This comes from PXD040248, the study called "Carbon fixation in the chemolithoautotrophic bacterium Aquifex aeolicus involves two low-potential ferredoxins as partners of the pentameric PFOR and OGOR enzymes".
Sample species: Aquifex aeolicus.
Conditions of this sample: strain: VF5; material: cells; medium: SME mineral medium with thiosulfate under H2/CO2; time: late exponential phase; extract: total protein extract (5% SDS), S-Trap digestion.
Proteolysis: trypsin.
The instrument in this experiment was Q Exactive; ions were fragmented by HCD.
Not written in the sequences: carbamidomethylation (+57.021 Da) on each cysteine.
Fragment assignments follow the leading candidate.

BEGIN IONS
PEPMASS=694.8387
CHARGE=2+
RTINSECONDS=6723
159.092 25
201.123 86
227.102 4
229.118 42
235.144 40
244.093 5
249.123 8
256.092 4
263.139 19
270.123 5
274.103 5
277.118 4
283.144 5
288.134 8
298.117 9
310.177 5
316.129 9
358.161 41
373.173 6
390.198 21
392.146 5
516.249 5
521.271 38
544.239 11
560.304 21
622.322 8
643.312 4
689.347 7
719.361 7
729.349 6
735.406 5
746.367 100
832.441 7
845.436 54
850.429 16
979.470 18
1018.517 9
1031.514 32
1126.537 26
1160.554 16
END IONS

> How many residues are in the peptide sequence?
11 residues long.

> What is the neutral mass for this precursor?
The calculation (m/z − 1.00728) × 2 returns 1387.663 Da.

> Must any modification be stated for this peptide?
No modifications to list.

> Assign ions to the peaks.
m/z 310.177: y2 +YK
m/z 521.271: y4 +PN
m/z 622.322: y5 +T
m/z 735.406: y6 +L
m/z 850.429: y7 +D
m/z 979.470: y8 +E
m/z 1126.537: y9 +F
m/z 263.139: b2 +VY
m/z 235.144: a2
m/z 358.161: int EDL
m/z 392.146: int FED

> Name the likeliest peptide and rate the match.
VYFEDLTPNYK
Certainty: confident, 99%

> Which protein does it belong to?
Uncharacterized protein aq_2005 (aq_2005, O67808), residues 100 to 110.

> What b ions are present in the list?
b2.

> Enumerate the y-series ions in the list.
y2, y4, y5, y6, y7, y8 and y9.